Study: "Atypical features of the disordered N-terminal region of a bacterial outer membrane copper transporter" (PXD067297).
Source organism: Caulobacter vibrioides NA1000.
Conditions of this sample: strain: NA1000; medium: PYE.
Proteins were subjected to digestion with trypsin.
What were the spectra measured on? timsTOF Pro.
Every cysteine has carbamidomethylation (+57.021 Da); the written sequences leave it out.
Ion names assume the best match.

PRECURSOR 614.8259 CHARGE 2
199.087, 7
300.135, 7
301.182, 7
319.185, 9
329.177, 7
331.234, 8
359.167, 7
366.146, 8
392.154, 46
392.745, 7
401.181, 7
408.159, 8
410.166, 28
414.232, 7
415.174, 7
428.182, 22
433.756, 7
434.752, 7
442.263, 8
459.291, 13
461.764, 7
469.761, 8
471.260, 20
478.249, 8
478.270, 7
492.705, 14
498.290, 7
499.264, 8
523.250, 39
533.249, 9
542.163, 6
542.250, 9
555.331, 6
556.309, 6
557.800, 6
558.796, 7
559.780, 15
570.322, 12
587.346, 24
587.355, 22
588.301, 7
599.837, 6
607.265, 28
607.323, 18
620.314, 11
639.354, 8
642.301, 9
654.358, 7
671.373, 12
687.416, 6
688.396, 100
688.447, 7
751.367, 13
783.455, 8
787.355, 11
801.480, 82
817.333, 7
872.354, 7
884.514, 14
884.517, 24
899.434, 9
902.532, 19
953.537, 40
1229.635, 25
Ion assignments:
331.234  y3 +LAK
459.291  y4 +Q
587.355  y5 +Q
688.396  y6 +T
801.480  y7 +L
902.532  y8 +T
428.182  b5
642.301  b7 +LT
442.263  y4-17
570.322  y5-17
671.373  y6-17
884.517  y8-18
410.166  b5-18
523.250  b6-18
ID: (pyro)-QGASTLTQQLAK
How sure: very high, 99%
Close rivals: none
PTMs: cyclisation to pyroglutamate on the N-terminus
Elemental formula: C52H89N15O19
Theoretical neutral mass: 1227.6459 Da
Precursor mass error: -7.0 ppm
Explained intensity: 42%
Bonds covered: 6 of 11
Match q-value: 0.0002
Protein match: Multimodular transpeptidase-transglycosylase PbpC (pbpC, A0A0H3CES2)
Location: 201-212
Protein's organism: Caulobacter vibrioides